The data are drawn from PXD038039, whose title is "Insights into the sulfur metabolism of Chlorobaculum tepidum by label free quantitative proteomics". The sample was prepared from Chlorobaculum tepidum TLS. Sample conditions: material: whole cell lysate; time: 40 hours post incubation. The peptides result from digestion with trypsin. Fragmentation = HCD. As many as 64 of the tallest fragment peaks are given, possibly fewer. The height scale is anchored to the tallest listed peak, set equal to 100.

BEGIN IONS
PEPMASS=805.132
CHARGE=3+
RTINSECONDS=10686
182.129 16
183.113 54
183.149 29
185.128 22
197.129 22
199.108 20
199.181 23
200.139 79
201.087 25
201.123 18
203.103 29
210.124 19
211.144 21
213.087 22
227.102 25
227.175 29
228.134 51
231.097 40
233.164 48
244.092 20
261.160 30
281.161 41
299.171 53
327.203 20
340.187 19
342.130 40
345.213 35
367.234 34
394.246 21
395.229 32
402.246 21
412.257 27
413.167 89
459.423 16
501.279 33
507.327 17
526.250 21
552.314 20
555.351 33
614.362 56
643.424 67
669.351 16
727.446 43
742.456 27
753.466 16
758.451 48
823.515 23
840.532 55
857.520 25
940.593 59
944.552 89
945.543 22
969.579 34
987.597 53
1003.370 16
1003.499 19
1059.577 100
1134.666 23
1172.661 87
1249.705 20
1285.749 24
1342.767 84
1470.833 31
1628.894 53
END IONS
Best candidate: QVAIIFIGTQGLLDSVDLKQVR [confident, 99%]
Modifications: none
Elemental formula: C109H185N29O32
Intensity explained: 49%
Cleavages seen: 14 of 21
Protein match: ATP synthase subunit alpha (atpA, Q8KAW8)
Measured neutral mass: 2412.374 Da
Residues whose order the peaks leave open: Q1-V2, I5-I7, G8-T9, L18-K19, Q20-R22
Peaks accounted for: {"402.25": "y3", "643.42": "y5", "758.45": "y6", "857.52": "y7", "944.55": "y8", "1059.58": "y9", "1172.66": "y10", "1285.75": "y11", "1342.77": "y12", "1470.83": "y13", "1628.89": "y15", "228.13": "b2", "299.17": "b3", "412.26": "b4", "210.12": "b2-H2O", "281.16": "b3-H2O", "394.25": "b4-H2O", "395.23": "b4-NH3", "507.33": "b5-H2O", "200.14": "a2", "185.13": "int AI", "199.18": "int II-CO", "227.18": "int II", "233.16": "int IF-CO", "261.16": "int IF"}